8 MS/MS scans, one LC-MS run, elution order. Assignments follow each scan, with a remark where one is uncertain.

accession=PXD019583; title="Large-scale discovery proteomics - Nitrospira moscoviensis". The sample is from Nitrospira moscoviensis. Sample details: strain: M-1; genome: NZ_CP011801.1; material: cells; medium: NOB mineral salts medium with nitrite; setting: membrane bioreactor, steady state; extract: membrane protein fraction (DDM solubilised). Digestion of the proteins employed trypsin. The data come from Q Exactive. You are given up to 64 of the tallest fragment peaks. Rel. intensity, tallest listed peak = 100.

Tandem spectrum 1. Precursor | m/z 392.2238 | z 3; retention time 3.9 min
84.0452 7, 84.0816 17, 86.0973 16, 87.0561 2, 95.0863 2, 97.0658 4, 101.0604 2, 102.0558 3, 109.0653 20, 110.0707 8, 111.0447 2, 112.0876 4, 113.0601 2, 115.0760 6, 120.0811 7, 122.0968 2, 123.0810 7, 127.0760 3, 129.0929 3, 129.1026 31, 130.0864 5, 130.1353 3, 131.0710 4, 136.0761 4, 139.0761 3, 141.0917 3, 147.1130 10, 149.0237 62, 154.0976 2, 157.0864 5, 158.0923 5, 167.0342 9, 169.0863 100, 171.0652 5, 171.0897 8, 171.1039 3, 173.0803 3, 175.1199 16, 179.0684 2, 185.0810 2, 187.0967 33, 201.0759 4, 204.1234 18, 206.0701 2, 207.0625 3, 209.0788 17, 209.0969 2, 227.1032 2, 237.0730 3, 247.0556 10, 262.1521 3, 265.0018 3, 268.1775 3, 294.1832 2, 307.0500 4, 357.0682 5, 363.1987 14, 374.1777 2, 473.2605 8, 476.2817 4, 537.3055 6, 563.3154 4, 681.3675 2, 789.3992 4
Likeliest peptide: TKRPESLTSR (prob. 90%)
Annotation: 84.0816 (imm(K-17)), 175.1199 (y1), 86.0973 (imm(L/I)), 363.1987 (y3), 473.2605 (y8^2), 84.0452 (imm(E-18)), 537.3055 (y9^2), 158.0923 (y1-17), 563.3154 (y5), 112.0876 (imm(R-17)), 789.3992 (y7), 476.2817 (y4), 262.1521 (y2), 102.0558 (imm(E)), 681.3675 (b6-18)

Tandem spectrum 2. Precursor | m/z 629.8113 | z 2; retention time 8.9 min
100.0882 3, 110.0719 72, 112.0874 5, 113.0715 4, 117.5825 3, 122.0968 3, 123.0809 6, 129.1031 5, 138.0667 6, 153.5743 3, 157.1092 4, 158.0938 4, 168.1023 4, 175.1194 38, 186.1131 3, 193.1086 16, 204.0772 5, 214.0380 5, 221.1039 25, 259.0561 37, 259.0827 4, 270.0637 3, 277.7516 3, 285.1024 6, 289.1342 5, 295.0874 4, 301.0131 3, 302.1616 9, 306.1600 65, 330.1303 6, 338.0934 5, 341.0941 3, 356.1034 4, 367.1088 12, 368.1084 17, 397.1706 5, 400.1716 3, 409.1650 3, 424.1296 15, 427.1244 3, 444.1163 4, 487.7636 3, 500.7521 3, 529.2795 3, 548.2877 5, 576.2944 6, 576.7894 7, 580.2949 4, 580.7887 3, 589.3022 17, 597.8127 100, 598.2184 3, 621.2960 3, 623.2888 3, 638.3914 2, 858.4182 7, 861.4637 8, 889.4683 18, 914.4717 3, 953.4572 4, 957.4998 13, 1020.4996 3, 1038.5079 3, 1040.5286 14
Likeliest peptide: HM[Oxidation]VGNRIEMR (prob. 90%)
Annotation: 597.8127 (parent-64^2), 110.0719 (imm(H)), 306.1600 (y2), 175.1194 (y1), 221.1039 (b2-64), 889.4683 (b8-64), 957.4998 (y8-17), 285.1024 (b2), 112.0874 (imm(R-17)), 548.2877 (y4), 289.1342 (y2-17), 157.1092 (y1-18), 953.4572 (b8), 158.0938 (y1-17), 621.2960 (parent-17^2), 487.7636 (y8^2)

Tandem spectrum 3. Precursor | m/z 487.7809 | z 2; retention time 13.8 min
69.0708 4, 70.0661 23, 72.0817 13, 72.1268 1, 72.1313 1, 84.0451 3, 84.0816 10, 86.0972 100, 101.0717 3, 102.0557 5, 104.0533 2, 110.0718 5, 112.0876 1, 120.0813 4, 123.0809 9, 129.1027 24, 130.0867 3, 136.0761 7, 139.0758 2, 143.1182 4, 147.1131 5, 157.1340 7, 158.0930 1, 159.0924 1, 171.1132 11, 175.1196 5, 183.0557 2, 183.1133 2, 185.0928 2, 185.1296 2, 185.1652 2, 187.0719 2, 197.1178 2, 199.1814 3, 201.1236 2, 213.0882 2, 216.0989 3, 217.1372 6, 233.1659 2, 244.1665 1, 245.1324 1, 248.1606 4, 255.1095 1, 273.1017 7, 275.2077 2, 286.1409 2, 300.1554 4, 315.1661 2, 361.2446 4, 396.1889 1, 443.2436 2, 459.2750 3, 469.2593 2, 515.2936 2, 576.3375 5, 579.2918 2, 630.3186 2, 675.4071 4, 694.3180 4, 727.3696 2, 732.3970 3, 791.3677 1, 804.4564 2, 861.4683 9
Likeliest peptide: IGEVSQLTK (prob. 99%)
Annotation: 86.0972 (imm(L/I)), 129.1027 (y1-18), 72.0817 (imm(V)), 171.1132 (b2), 84.0816 (imm(K-17)), 861.4683 (y8), 147.1131 (y1), 576.3375 (y5), 102.0557 (imm(E)), 143.1182 (a2), 300.1554 (b3), 675.4071 (y6), 248.1606 (y2), 361.2446 (y3), 130.0867 (y1-17), 216.0989 (SQ internal), 84.0451 (imm(E-18)), 101.0717 (imm(Q)), 804.4564 (y7), 187.0719 (GE internal), 286.1409 (GEV internal), 315.1661 (VSQ internal)

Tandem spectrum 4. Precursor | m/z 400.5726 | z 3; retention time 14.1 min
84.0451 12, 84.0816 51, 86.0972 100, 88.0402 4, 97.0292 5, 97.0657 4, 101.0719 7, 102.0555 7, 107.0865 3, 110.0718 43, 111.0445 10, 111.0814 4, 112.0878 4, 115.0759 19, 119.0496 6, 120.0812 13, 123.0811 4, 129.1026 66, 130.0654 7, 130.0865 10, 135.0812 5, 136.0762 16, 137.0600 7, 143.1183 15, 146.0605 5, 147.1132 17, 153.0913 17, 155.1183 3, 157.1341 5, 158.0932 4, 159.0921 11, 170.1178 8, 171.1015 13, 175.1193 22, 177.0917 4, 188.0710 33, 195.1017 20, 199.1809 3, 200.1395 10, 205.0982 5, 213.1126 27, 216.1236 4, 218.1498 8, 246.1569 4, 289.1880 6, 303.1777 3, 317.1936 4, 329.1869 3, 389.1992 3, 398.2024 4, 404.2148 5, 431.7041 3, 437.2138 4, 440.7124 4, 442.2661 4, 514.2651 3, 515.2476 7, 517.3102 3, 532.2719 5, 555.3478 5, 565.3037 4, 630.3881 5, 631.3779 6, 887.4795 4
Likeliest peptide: IAKELIQDAAK (prob. 99%)
Annotation: 86.0972 (imm(L/I)), 129.1026 (y1-18), 84.0816 (imm(K-17)), 147.1132 (y1), 84.0451 (imm(E-18)), 130.0865 (y1-17), 200.1395 (y2-18), 218.1498 (y2), 515.2476 (y5-17), 101.0719 (imm(Q)), 102.0555 (imm(E)), 289.1880 (y3), 404.2148 (y4), 157.1341 (a2), 555.3478 (b5), 532.2719 (y5), 887.4795 (y8), 442.2661 (b4), 88.0402 (imm(D)), 514.2651 (y5-18)

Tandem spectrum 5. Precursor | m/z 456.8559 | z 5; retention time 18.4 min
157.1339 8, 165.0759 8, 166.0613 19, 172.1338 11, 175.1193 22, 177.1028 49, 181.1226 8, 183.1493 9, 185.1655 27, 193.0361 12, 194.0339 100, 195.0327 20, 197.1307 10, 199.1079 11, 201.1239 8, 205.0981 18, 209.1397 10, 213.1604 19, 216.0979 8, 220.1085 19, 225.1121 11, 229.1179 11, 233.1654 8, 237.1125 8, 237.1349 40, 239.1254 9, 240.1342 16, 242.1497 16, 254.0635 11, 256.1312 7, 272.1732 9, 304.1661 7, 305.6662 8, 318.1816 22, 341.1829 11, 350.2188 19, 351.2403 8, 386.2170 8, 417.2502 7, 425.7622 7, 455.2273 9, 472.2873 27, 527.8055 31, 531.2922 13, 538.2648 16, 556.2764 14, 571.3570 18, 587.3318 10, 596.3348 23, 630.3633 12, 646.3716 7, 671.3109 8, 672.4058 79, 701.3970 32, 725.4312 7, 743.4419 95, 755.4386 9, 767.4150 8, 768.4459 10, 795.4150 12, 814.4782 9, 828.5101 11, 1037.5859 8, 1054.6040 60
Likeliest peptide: EKTNTVGFIVHPEANRVQIK (prob. 60%); or another sequence or form (prob. 40%)
Annotation: 1054.6040 (y9), 527.8055 (y9^2), 596.3348 (y10^2), 240.1342 (b2-18), 556.2764 (b5-18), 341.1829 (b3-18), 828.5101 (y7), 587.3318 (y10-18^2), 455.2273 (b4-18), 1037.5859 (y9-17)

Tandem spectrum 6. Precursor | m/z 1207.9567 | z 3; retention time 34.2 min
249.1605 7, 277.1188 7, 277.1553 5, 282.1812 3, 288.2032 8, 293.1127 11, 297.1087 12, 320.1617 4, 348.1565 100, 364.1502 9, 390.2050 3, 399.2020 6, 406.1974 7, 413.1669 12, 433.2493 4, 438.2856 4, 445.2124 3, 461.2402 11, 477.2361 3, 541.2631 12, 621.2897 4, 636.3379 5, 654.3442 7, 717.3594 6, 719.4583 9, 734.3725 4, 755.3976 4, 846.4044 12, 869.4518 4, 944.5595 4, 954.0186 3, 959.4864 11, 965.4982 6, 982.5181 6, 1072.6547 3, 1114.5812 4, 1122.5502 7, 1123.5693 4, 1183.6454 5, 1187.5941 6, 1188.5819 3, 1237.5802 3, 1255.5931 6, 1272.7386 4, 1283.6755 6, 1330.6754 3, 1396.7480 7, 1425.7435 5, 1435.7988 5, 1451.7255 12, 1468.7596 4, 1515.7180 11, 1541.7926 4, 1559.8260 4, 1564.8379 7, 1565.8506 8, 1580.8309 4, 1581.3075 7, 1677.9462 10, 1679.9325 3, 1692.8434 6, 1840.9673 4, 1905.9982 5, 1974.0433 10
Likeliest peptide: unidentified

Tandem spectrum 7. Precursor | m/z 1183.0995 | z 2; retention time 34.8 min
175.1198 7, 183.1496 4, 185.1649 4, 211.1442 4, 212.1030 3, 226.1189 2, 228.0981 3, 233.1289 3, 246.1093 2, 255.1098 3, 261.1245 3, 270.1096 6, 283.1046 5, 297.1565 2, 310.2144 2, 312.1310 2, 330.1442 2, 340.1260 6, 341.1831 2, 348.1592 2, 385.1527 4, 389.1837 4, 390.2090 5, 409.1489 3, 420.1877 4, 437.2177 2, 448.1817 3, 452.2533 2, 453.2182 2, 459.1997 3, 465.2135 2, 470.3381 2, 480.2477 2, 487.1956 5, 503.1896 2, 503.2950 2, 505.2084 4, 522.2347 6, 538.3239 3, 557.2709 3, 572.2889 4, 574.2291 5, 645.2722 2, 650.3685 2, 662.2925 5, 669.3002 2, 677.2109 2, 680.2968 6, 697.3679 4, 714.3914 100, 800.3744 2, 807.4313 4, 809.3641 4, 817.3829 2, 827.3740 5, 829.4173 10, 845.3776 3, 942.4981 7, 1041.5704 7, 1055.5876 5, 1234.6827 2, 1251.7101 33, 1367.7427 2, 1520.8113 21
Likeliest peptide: unassigned

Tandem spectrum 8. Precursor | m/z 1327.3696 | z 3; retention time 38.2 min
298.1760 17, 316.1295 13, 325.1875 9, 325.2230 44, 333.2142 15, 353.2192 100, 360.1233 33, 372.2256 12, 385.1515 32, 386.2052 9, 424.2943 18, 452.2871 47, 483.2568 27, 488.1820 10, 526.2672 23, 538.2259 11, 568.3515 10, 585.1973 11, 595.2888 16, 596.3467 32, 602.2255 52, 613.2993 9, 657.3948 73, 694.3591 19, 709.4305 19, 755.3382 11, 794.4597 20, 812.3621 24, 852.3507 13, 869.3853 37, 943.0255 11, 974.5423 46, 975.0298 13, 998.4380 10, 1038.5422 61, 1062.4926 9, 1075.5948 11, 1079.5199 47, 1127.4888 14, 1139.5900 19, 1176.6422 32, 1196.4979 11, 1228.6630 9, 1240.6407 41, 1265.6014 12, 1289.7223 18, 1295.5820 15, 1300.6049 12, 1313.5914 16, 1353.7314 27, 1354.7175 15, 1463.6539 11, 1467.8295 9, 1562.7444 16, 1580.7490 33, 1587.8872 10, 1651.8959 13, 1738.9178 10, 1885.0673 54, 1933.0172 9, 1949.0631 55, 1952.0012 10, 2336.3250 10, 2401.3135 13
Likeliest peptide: GPIPM[Oxidation]DGANPIWESVPGVVVPLSGQLITTPM[Oxidation]HPNISVK (prob. 90%)
Annotation: 353.2192 (VPGV internal), 657.3948 (y6), 1038.5422 (y9), 1949.0631 (y18), 1885.0673 (y18-64), 602.2255 (PM[Oxidation]DGAN internal), 1079.5199 (b11), 452.2871 (PGVVV internal), 974.5423 (y9-64), 1240.6407 (y11), 869.3853 (b9), 360.1233 (PM[Oxidation]D internal), 1580.7490 (b15), 1176.6422 (y11-64), 1353.7314 (y12), 483.2568 (PLSGQ internal), 526.2672 (PIWE internal), 794.4597 (y7), 1139.5900 (y10), 1289.7223 (y12-64), 298.1760 (PLS internal), 1562.7444 (b15-18), 333.2142 (y3), 975.0298 (y18^2), 852.3507 (b9-17), 1651.8959 (y15), 1265.6014 (b12), 1075.5948 (y10-64), 755.3382 (b8), 1463.6539 (b14-18), 1738.9178 (y16), 488.1820 (PM[Oxidation]DGA internal), 1587.8872 (y15-64), 386.2052 (LSGQ internal), 1062.4926 (b11-17), 325.1875 (NPI internal), 613.2993 (PIWES internal)